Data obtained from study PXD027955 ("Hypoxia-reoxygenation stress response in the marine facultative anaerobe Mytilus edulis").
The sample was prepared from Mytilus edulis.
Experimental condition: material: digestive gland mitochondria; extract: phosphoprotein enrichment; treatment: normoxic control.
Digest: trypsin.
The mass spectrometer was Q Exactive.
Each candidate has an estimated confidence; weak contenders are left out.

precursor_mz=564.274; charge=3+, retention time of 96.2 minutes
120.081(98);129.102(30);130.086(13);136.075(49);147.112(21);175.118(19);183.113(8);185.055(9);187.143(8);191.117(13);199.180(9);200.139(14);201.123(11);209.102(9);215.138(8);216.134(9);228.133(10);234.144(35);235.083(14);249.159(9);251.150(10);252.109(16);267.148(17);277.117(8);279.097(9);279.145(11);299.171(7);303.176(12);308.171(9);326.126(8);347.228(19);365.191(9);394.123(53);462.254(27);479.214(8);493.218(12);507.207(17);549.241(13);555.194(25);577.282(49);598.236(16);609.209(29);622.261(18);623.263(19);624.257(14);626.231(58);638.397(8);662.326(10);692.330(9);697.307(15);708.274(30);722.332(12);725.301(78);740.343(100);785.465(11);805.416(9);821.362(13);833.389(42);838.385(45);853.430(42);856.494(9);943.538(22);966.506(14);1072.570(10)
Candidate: DNGMHAVIIYDDLSK - 0.98
Bond coverage: 10 of 14 | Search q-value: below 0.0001 | Measured neutral mass: 1689.800 Da
Interpreted peaks:
147.112	y1 +K
234.144	y2 +S
347.228	y3 +L
462.254	y4 +D
577.282	y5 +D
740.343	y6 +Y
853.430	y7 +I
966.506	y8 +I
555.194	b5
626.231	b6 +A
725.301	b7 +V
838.385	b8 +I
129.102	y1-H2O
130.086	y1-NH3
216.134	y2-H2O
722.332	y6-H2O
609.209	b6-NH3
708.274	b7-NH3
821.362	b8-NH3
598.236	a6
697.307	a7
183.113	internal LS-H2O
201.123	internal LS
209.102	internal HA
279.097	internal YD
308.171	internal HAV
326.126	internal GMH
394.123	internal YDD
507.207	internal IYDD
136.075	imm. Y